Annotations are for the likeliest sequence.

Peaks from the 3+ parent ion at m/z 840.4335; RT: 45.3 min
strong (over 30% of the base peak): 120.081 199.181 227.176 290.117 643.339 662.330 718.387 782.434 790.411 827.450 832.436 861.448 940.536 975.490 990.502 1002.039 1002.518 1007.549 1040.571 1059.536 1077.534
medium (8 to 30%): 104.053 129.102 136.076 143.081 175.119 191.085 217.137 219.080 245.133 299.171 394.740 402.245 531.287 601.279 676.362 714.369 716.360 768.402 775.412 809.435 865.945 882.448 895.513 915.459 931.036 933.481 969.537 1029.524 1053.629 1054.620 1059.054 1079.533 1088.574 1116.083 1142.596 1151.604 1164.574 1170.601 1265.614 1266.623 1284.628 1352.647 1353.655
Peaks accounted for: {"175.119": "y1 +R", "643.339": "y5", "790.411": "y6 +F", "861.448": "y7 +A", "975.490": "y8 +N", "1088.574": "y9 +L", "1059.054": "y18^2", "219.080": "b2 +SM", "290.117": "b3 +A", "1170.601": "b11", "1284.628": "b12 +N", "716.360": "b13^2 +F", "1142.596": "y20-NH3^2", "1266.623": "b12-H2O", "1164.574": "b21-NH3^2", "191.085": "a2", "299.171": "int ALN", "104.053": "immonium M", "120.081": "immonium F"}
Match: SMALNPDRATLNFLNAFPEEIR
Chance of being right: 0.99
Modified residues: none; Formula: C111H175N31O34S; Theoretical neutral mass: 2518.2638 Da; Intensity explained: 35%; Backbone bonds with an ion: 11 of 21; Protein's organism: Akkermansia muciniphila; Measured neutral mass: 2518.279 Da; Stretches of unproven order: S1-M2, N5-L11, P18-I21
Likely co-fragmented peptide: ILLTEQEILLSTSSGTGLMEGAVR, 3+, precursor 840.12. Ions: b2 227.176, y4 402.245, y5 531.287, y6 662.330, y7 775.412, b7 827.450, y8 832.436, y9 933.481, b8 940.536, y10 990.502, y11 1077.534, y13 1265.614, y14 1352.647

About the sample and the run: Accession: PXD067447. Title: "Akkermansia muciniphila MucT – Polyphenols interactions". The sample was prepared from Akkermansia muciniphila ATCC BAA-835. Conditions of this sample: strain: MucT (ATCC BAA-835); material: cells; medium: basal medium; treatment: vehicle control; time: 12 h. The protease here was trypsin. Instrument: Orbitrap Exploris 480 (fragmentation by HCD).